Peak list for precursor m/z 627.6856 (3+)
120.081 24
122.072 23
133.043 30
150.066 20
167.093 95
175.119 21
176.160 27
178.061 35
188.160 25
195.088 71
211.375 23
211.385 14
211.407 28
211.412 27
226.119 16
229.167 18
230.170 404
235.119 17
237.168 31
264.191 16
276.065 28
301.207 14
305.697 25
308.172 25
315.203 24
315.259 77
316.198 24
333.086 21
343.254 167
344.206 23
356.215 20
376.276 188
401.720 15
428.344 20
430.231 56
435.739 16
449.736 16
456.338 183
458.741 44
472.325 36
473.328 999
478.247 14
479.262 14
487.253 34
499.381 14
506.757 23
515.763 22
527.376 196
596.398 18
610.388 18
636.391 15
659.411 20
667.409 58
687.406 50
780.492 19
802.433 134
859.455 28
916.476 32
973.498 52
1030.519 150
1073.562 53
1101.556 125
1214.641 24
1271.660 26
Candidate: [TMT6plex]-IIAC[Carbamidomethyl]DGGGGALGHPK[TMT6plex] [99%]
PTMs: a TMT 6/10/11-plex tag on the N-terminus, carbamidomethylation on C4 and a TMT 6/10/11-plex tag on K15
Calculated mass: 1880.0344 Da
Explained intensity: 82%
Assignments:
- 133.04: imm. C(cam)
- 167.09: internal GH-CO
- 195.09: internal GH
- 230.17: cleaved tag
- 235.12: internal HP
- 237.17: y2(2+)
- 276.07: internal C[Carbamidomethyl]D
- 305.70: y3(2+)
- 308.17: internal LGH
- 315.26: a1
- 333.09: internal C[Carbamidomethyl]DG
- 343.25: b1
- 376.28: y1
- 428.34: a2
- 456.34: b2
- 473.33: y2
- 499.38: a3
- 527.38: b3
- 610.39: y3
- 659.41: a4
- 667.41: y4
- 687.41: b4
- 780.49: y5
- 802.43: b5
- 859.46: b6
- 916.48: b7
- 973.50: b8
- 1030.52: b9
- 1073.56: a10
- 1101.56: b10
- 1214.64: b11
- 1271.66: b12

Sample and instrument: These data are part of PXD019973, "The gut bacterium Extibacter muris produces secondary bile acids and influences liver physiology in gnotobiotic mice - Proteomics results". The sample derives from Mus musculus. Sample details: material: liver. Digestion of the proteins employed trypsin. Instrument used: Q Exactive HF.